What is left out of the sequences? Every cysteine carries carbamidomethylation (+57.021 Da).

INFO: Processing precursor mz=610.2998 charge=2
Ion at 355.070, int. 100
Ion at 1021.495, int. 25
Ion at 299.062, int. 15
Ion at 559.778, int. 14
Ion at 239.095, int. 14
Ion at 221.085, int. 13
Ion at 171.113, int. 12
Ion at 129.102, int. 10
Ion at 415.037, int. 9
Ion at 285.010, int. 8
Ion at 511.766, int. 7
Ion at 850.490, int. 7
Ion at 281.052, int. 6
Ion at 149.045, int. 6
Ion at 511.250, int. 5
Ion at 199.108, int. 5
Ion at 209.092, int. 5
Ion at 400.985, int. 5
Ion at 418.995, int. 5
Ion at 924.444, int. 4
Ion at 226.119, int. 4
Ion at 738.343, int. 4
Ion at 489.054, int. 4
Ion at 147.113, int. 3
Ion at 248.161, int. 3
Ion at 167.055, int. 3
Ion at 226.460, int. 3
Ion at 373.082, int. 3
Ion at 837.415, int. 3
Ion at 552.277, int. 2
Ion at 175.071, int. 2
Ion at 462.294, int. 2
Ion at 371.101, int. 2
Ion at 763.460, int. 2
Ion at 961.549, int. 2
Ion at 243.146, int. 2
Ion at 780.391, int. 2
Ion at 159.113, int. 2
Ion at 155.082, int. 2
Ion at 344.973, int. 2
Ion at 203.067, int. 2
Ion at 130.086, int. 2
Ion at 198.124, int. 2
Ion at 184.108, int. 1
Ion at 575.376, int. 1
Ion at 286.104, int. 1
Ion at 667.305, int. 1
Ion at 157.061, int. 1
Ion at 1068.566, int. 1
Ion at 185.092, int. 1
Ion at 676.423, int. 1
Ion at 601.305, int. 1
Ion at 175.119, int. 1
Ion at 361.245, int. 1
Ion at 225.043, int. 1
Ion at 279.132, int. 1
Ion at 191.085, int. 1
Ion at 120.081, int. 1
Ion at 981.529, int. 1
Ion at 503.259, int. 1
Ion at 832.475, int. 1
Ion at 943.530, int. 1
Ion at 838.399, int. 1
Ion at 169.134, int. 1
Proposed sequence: TPPSVADEFTR
ID confidence: 99%
Modified residues: none | Molecular formula: C53H82N14O19 | Explained intensity: 22% | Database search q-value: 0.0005 | Observed mass: 1218.585 Da
Peak assignments:
Ion at 355.070, int. 100 unassigned
Ion at 1021.495, int. 25 y9
Ion at 299.062, int. 15 unassigned
Ion at 559.778, int. 14 y10^2
Ion at 239.095, int. 14 unassigned
Ion at 221.085, int. 13 unassigned
Ion at 171.113, int. 12 a2
Ion at 129.102, int. 10 unassigned
Ion at 415.037, int. 9 unassigned
Ion at 285.010, int. 8 unassigned
Ion at 511.766, int. 7 unassigned
Ion at 850.490, int. 7 unassigned
Ion at 281.052, int. 6 unassigned
Ion at 149.045, int. 6 unassigned
Ion at 511.250, int. 5 y9^2
Ion at 199.108, int. 5 b2
Ion at 209.092, int. 5 unassigned
Ion at 400.985, int. 5 unassigned
Ion at 418.995, int. 5 unassigned
Ion at 924.444, int. 4 y8
Ion at 226.119, int. 4 unassigned
Ion at 738.343, int. 4 y6
Ion at 489.054, int. 4 unassigned
Ion at 147.113, int. 3 unassigned
Ion at 248.161, int. 3 unassigned
Ion at 167.055, int. 3 unassigned
Ion at 226.460, int. 3 unassigned
Ion at 373.082, int. 3 unassigned
Ion at 837.415, int. 3 y7
Ion at 552.277, int. 2 y4
Ion at 175.071, int. 2 unassigned
Ion at 462.294, int. 2 unassigned
Ion at 371.101, int. 2 unassigned
Ion at 763.460, int. 2 unassigned
Ion at 961.549, int. 2 unassigned
Ion at 243.146, int. 2 unassigned
Ion at 780.391, int. 2 unassigned
Ion at 159.113, int. 2 unassigned
Ion at 155.082, int. 2 unassigned
Ion at 344.973, int. 2 unassigned
Ion at 203.067, int. 2 unassigned
Ion at 130.086, int. 2 unassigned
Ion at 198.124, int. 2 unassigned
Ion at 184.108, int. 1 unassigned
Ion at 575.376, int. 1 unassigned
Ion at 286.104, int. 1 unassigned
Ion at 667.305, int. 1 y5
Ion at 157.061, int. 1 unassigned
Ion at 1068.566, int. 1 unassigned
Ion at 185.092, int. 1 unassigned
Ion at 676.423, int. 1 unassigned
Ion at 601.305, int. 1 unassigned
Ion at 175.119, int. 1 y1
Ion at 361.245, int. 1 unassigned
Ion at 225.043, int. 1 unassigned
Ion at 279.132, int. 1 unassigned
Ion at 191.085, int. 1 unassigned
Ion at 120.081, int. 1 imm(F)
Ion at 981.529, int. 1 unassigned
Ion at 503.259, int. 1 unassigned
Ion at 832.475, int. 1 unassigned
Ion at 943.530, int. 1 unassigned
Ion at 838.399, int. 1 unassigned
Ion at 169.134, int. 1 unassigned

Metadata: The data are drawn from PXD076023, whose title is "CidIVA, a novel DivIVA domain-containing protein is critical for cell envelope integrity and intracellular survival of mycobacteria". Recorded for this sample: organism: Mycobacterium smegmatis; material: cell lysate immunoprecipitate; treatment: anti-FLAG pull-down; time: 12 h growth. Digest: trypsin. Note that the data were acquired on orbitrap with HCD fragmentation.